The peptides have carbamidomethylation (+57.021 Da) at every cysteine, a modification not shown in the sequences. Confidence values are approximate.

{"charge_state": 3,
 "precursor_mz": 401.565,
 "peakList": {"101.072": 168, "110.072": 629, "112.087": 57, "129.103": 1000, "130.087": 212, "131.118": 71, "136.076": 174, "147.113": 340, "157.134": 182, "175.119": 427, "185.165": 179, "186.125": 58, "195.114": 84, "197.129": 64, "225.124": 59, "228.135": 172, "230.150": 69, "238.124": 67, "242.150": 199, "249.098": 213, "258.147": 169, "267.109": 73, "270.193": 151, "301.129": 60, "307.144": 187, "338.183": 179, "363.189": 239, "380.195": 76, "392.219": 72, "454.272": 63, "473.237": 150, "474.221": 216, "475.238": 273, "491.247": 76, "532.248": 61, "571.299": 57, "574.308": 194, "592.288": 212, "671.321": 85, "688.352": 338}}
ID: TKLQQLQSEK (very likely)
Theoretical neutral mass: 1201.6667 Da; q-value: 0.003; Protein: Nuclear segregation protein (NCU05304, Q7S8Z6); Organism: Neurospora crassa; Residues the ladder does not order: T1-K2, L3-L6, S8-E9
Explained peaks: 147.113 = y1 | 363.189 = y3 | 491.247 = y4 | 230.150 = b2 | 129.103 = y1-H2O | 130.087 = y1-NH3 | 258.147 = y2-H2O | 473.237 = y4-H2O | 474.221 = y4-NH3 | 454.272 = b4-NH3 | 101.072 = immonium Q

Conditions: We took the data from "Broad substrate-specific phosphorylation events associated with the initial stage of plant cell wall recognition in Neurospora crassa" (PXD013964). This sample is of Neurospora crassa origin. Recorded for this sample: strain: FGSC 2489; genotype: wild type; medium: Vogel's salts, pre-grown on 2% sucrose; treatment: D-xylose; dose: 2 mM; time: 2 minute. The proteins had been digested by trypsin. Instrument of acquisition: Q Exactive.